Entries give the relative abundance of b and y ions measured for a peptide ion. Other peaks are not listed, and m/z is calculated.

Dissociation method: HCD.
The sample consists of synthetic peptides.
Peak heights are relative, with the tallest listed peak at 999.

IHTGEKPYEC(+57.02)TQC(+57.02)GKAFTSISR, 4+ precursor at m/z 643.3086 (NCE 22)
822.877: 31 y(14)^2+
781.420: 39 y(7)
774.028: 999 y(20)^3+
740.346: 141 y(19)^3+
721.338: 26 y(18)^3+
710.383: 34 y(6)
678.340: 46 y(12)^2+
678.324: 46 y(17)^3+
669.973: 27 b(17)^3+
635.626: 68 y(16)^3+
620.950: 46 b(16)^3+
597.271: 27 b(15)^3+
563.315: 34 y(5)
528.261: 35 b(9)^2+
352.198: 69 b(3)
251.150: 426 b(2)

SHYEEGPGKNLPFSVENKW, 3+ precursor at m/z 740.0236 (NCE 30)
1233.626: 34 y(10)
1212.564: 71 b(11)
1119.583: 26 y(9)
1099.480: 21 b(10)
1007.487: 190 b(18)^2+
1006.499: 325 y(8)
997.486: 106 y(17)^2+
985.437: 65 b(9)
943.439: 23 b(17)^2+
915.955: 31 y(16)^2+
909.446: 47 y(7)
886.418: 32 b(16)^2+
857.342: 87 b(8)
851.433: 24 y(15)^2+
821.897: 20 b(15)^2+
800.321: 12 b(7)
786.912: 41 y(14)^2+
772.362: 41 b(14)^2+
762.378: 82 y(6)
758.401: 34 y(13)^2+
728.846: 29 b(13)^2+
703.268: 115 b(6)
681.364: 5 y(11)^2+
675.346: 46 y(5)
655.312: 28 b(12)^2+
646.247: 129 b(5)
606.786: 221 b(11)^2+
576.278: 76 y(4)
550.244: 223 b(10)^2+
517.204: 114 b(4)
503.753: 145 y(8)^2+
493.222: 50 b(9)^2+
455.227: 7 y(7)^2+
447.235: 99 y(3)
400.664: 4 b(7)^2+
388.162: 263 b(3)
381.693: 2 y(6)^2+
352.138: 4 b(6)^2+
333.192: 107 y(2)
225.098: 999 b(2)
205.097: 81 y(1)

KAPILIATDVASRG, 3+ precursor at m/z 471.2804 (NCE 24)
1022.624: 14 b(10)
923.556: 232 b(9)
889.474: 25 y(9)
808.529: 49 b(8)
776.390: 277 y(8)
707.481: 313 b(7)
705.353: 470 y(7)
636.444: 554 b(6)
604.305: 557 y(6)
523.360: 731 b(5)
511.816: 20 b(10)^2+
489.278: 527 y(5)
462.282: 104 b(9)^2+
445.241: 15 y(9)^2+
410.276: 118 b(4)
404.768: 81 b(8)^2+
390.210: 999 y(4)
388.698: 52 y(8)^2+
354.244: 216 b(7)^2+
353.180: 140 y(7)^2+
319.172: 243 y(3)
318.726: 183 b(6)^2+
302.656: 19 y(6)^2+
262.184: 22 b(5)^2+
245.143: 67 y(5)^2+
232.140: 22 y(2)
200.139: 49 b(2)
195.608: 8 y(4)^2+

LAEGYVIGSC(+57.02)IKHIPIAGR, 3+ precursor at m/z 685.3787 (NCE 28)
1308.720: 38 y(12)
1251.699: 19 y(11)
971.022: 314 y(18)^2+
935.504: 660 y(17)^2+
891.552: 41 y(8)
870.983: 749 y(16)^2+
842.472: 309 y(15)^2+
803.430: 44 b(8)
771.411: 107 b(14)^2+
763.457: 175 y(7)
760.940: 874 y(14)^2+
746.408: 50 b(7)
714.869: 96 b(13)^2+
711.406: 999 y(13)^2+
654.864: 797 y(12)^2+
633.324: 119 b(6)
582.837: 39 y(10)^2+
534.256: 128 b(5)
513.314: 731 y(5)
416.262: 24 y(4)
382.232: 41 y(7)^2+
371.193: 94 b(4)
314.171: 152 b(3)
303.178: 53 y(3)
257.161: 40 y(5)^2+
232.140: 26 y(2)
185.128: 639 b(2)
175.119: 31 y(1)

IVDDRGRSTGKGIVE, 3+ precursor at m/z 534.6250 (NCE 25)
744.892: 68 y(14)^2+
727.907: 710 b(14)^2+
695.358: 107 y(13)^2+
678.373: 999 b(13)^2+
637.844: 128 y(12)^2+
621.831: 305 b(12)^2+
593.320: 215 b(11)^2+
580.331: 311 y(11)^2+
406.722: 88 b(7)^2+
328.187: 67 b(3)
247.129: 453 y(2)
213.160: 137 b(2)
148.060: 578 y(1)

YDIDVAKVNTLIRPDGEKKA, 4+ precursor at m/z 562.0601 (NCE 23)
820.478: 6 y(15)^2+
784.960: 6 y(14)^2+
720.912: 19 y(13)^2+
719.395: 12 b(19)^3+
694.723: 326 y(19)^3+
671.378: 37 y(12)^2+
656.381: 999 y(18)^3+
633.999: 10 b(17)^3+
618.686: 822 y(17)^3+
616.830: 4 b(11)^2+
614.356: 38 y(11)^2+
606.277: 29 b(5)
580.344: 227 y(16)^3+
571.977: 26 b(15)^3+
563.833: 35 y(10)^2+
560.288: 9 b(10)^2+
547.321: 256 y(15)^3+
532.309: 54 y(5)
523.642: 43 y(14)^3+
509.764: 10 b(9)^2+
507.291: 43 y(9)^2+
507.209: 52 b(4)
480.944: 8 y(13)^3+
452.742: 11 b(8)^2+
450.749: 3 y(8)^2+
447.921: 5 y(12)^3+
392.182: 87 b(3)
346.245: 24 y(3)
279.098: 495 b(2)
266.658: 4 y(5)^2+
218.150: 28 y(2)

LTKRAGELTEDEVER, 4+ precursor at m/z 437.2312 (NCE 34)
1214.638: 15 b(11)
1099.611: 8 b(10)
970.568: 21 b(9)
869.520: 106 b(8)
776.342: 23 y(6)
756.436: 296 b(7)
672.344: 17 b(12)^2+
647.299: 222 y(5)
627.394: 35 b(6)
607.822: 190 b(11)^2+
570.372: 18 b(5)
550.309: 80 b(10)^2+
532.273: 274 y(4)
499.335: 35 b(4)
485.788: 130 b(9)^2+
435.264: 157 b(8)^2+
403.230: 926 y(3)
378.722: 184 b(7)^2+
367.208: 6 b(10)^3+
324.194: 9 b(9)^3+
324.153: 9 y(5)^2+
314.200: 15 b(6)^2+
304.162: 999 y(2)
215.139: 145 b(2)
202.119: 66 y(3)^2+
175.119: 589 y(1)
167.117: 4 b(4)^3+

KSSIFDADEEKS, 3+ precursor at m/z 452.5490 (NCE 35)
993.452: 3 b(9)
940.389: 9 y(8)
864.410: 25 b(8)
793.321: 148 y(7)
749.383: 28 b(7)
678.346: 400 b(6)
607.257: 353 y(5)
563.319: 133 b(5)
492.230: 223 y(4)
470.698: 4 y(8)^2+
416.250: 999 b(4)
397.164: 10 y(7)^2+
375.195: 4 b(7)^2+
363.187: 309 y(3)
339.676: 13 b(6)^2+
339.651: 19 y(6)^2+
304.132: 48 y(5)^2+
303.166: 106 b(3)
282.163: 20 b(5)^2+
246.619: 4 y(4)^2+
234.145: 631 y(2)
216.134: 227 b(2)
182.097: 2 y(3)^2+
106.050: 183 y(1)

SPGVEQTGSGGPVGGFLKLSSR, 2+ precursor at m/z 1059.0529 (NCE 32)
1776.924: 219 y(18)
1647.881: 297 y(17)
1519.823: 709 y(16)
1418.775: 999 y(15)
1361.754: 396 y(14)
1274.722: 766 y(13)
1217.700: 338 y(12)
1160.679: 592 y(11)
1153.548: 144 b(13)
1015.537: 620 y(21)^2+
967.010: 227 y(20)^2+
964.557: 746 y(9)
888.966: 150 y(18)^2+
824.444: 214 y(17)^2+
703.446: 224 y(6)
598.283: 312 b(6)
590.362: 517 y(5)
470.225: 462 b(5)
462.267: 729 y(4)
349.183: 724 y(3)
341.182: 434 b(4)
262.151: 197 y(2)
242.114: 844 b(3)
185.092: 169 b(2)
175.119: 169 y(1)

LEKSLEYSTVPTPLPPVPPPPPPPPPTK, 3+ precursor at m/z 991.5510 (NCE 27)
1852.010: 99 b(17)
1558.836: 140 b(14)
1414.809: 72 y(14)
1317.757: 56 y(13)
1150.599: 151 b(10)
1121.635: 159 y(11)
1024.583: 58 y(10)
927.530: 380 y(9)
912.027: 80 y(18)^2+
863.451: 36 b(7)
830.477: 112 y(8)
733.424: 232 y(7)
707.908: 947 y(14)^2+
636.372: 65 y(6)
561.321: 999 y(11)^2+
539.319: 74 y(5)
512.795: 169 y(10)^2+
464.269: 275 y(9)^2+
442.266: 35 y(4)
415.742: 95 y(8)^2+
367.216: 50 y(7)^2+
147.113: 35 y(1)

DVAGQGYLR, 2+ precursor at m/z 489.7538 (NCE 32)
764.405: 999 y(7)
693.368: 493 y(6)
636.346: 95 y(5)
508.288: 284 y(4)
451.266: 30 y(3)
382.706: 10 y(7)^2+
343.161: 11 b(4)
318.677: 8 y(5)^2+
288.203: 34 y(2)
286.140: 44 b(3)
215.103: 325 b(2)
175.119: 116 y(1)

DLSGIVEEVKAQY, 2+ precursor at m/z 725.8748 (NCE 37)
1222.631: 17 y(11)
1141.610: 33 b(11)
1135.599: 24 y(10)
1078.578: 12 y(9)
965.494: 179 y(8)
942.478: 10 b(9)
866.425: 170 y(7)
843.409: 13 b(8)
737.383: 118 y(6)
714.367: 67 b(7)
608.340: 221 y(5)
585.324: 93 b(6)
571.309: 8 b(11)^2+
509.272: 527 y(4)
486.256: 267 b(5)
381.177: 31 y(3)
373.172: 612 b(4)
316.150: 150 b(3)
310.140: 111 y(2)
229.118: 999 b(2)
182.081: 140 y(1)

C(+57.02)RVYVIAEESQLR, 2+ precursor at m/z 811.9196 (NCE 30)
1448.720: 161 b(12)
1335.636: 155 b(11)
1306.700: 591 y(11)
1207.632: 724 y(10)
1120.546: 631 b(9)
1044.568: 559 y(9)
991.503: 480 b(8)
945.500: 722 y(8)
862.460: 155 b(7)
832.416: 592 y(7)
791.423: 593 b(6)
761.379: 224 y(6)
678.339: 117 b(5)
632.336: 575 y(5)
503.294: 988 y(4)
317.139: 344 b(2)
175.119: 999 y(1)

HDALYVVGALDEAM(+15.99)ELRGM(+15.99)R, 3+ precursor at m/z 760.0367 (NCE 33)
1071.022: 109 y(19)^2+
1013.508: 125 y(18)^2+
977.990: 69 y(17)^2+
926.473: 58 b(9)
921.448: 199 y(16)^2+
839.916: 127 y(15)^2+
798.414: 86 b(7)
790.382: 125 y(14)^2+
740.848: 77 y(13)^2+
712.337: 19 y(12)^2+
699.346: 202 b(6)
600.278: 243 b(5)
562.763: 79 y(9)^2+
498.242: 22 y(8)^2+
437.214: 432 b(4)
379.176: 16 y(3)
324.684: 17 y(5)^2+
324.130: 514 b(3)
253.093: 999 b(2)
175.119: 120 y(1)